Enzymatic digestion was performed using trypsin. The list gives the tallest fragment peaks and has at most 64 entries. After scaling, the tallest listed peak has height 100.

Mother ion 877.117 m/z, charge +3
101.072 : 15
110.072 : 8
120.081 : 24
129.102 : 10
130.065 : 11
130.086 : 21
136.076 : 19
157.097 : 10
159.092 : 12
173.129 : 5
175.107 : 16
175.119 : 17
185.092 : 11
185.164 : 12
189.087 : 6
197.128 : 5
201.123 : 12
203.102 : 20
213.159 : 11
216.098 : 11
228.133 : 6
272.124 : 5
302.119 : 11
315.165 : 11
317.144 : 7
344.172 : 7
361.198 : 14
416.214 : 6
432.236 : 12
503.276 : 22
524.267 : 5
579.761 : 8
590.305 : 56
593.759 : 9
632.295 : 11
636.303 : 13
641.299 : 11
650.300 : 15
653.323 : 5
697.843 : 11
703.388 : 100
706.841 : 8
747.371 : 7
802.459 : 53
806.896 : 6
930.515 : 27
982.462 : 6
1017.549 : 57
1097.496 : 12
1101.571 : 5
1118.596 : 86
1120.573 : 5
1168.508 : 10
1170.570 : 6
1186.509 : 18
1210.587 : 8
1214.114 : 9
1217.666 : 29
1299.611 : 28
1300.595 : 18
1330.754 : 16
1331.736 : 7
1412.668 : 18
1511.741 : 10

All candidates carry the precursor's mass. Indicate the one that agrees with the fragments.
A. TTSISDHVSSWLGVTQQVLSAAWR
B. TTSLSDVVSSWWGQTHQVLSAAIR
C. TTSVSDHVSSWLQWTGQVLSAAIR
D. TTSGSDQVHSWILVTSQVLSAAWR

Best fit: D
b and y ion matches: 10 for A, 3 for B, 4 for C and 22 for D.

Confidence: very strong, 99%
Assignments: 101.072 (Q immonium); 110.072 (H immonium); 159.092 (W immonium); 173.129 (int. VT-CO); 175.107 (a2); 175.119 (y1); 185.092 (b2-H2O); 185.164 (int. LV-CO); 189.087 (int. TS); 201.123 (int. VT); 203.102 (b2); 213.159 (int. LV); 216.098 (int. SQ); 228.133 (int. QV); 272.124 (b3-H2O); 315.165 (int. SQV); 317.144 (int. TSQ); 344.172 (y2-NH3); 361.198 (y2); 416.214 (int. VTSQ); 432.236 (y3); 503.276 (y4); 590.305 (y5); 593.759 (b11++); 641.299 (b12-H2O++); 650.300 (b12++); 697.843 (b13-H2O++); 703.388 (y6); 706.841 (b13++); 747.371 (b14-H2O++); 802.459 (y7); 806.896 (b15++); 930.515 (y8); 1017.549 (y9); 1101.571 (y10-NH3); 1118.596 (y10); 1168.508 (b11-H2O); 1186.509 (b11); 1214.114 (y22++); 1217.666 (y11); 1299.611 (b12); 1330.754 (y12); 1412.668 (b13); 1511.741 (b14)